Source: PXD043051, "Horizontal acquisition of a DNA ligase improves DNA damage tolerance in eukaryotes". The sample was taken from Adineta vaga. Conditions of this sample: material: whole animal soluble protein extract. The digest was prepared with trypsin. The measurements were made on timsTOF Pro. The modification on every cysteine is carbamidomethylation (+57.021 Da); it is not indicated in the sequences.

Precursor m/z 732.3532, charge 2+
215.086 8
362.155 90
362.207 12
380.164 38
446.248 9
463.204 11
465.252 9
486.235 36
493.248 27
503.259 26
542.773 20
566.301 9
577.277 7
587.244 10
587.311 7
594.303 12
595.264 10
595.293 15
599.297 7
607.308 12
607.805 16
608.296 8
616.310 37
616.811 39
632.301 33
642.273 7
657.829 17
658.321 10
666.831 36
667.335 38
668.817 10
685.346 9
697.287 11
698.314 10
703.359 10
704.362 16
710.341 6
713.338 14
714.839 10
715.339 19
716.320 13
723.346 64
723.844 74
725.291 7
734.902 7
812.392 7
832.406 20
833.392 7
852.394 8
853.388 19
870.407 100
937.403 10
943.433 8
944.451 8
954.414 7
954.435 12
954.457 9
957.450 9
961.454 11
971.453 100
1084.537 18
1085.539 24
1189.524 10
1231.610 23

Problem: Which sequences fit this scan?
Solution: MTFLTHTENNQK
Confidence: 99%
Also possible: none

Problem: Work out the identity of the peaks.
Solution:
215.086,b2-H2O
362.155,b3-H2O
362.207,int(TFL)
380.164,b3
465.252,a4
486.235,y8(2+)
493.248,b4
503.259,y4
542.773,y9(2+)
566.301,a5
594.303,b5
595.264,b10(2+)
607.308,y10-H2O(2+)
607.805,y10-NH3(2+)
616.310,y10(2+)
616.811,y10(2+) M+1
632.301,y5
657.829,y11-H2O(2+)
658.321,y11-NH3(2+)
666.831,y11(2+)
667.335,y11(2+) M+1
713.338,b6-H2O
715.339,y6-H2O
716.320,y6-NH3
723.346,precursor-H2O(2+)
723.844,precursor-NH3(2+)
832.406,b7
852.394,y7-H2O
853.388,y7-NH3
870.407,y7
943.433,b8-H2O
954.435,y8-NH3
961.454,b8
971.453,y8
1084.537,y9
1085.539,y9 M+1
1189.524,b10
1231.610,y10

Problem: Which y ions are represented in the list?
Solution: y4, y5, y7, y8, y9, y10 and y11.

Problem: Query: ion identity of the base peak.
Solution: Ion: y8. m/z: 971.453. Corresponds to the last 8 residues (THTENNQK), charge 1+.

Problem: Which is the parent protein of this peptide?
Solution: 3CxxC-type domain-containing protein (EDS130_LOCUS30519, A0A815DPM6, Adineta ricciae), residues 336 to 347 (shared; other genes: 2).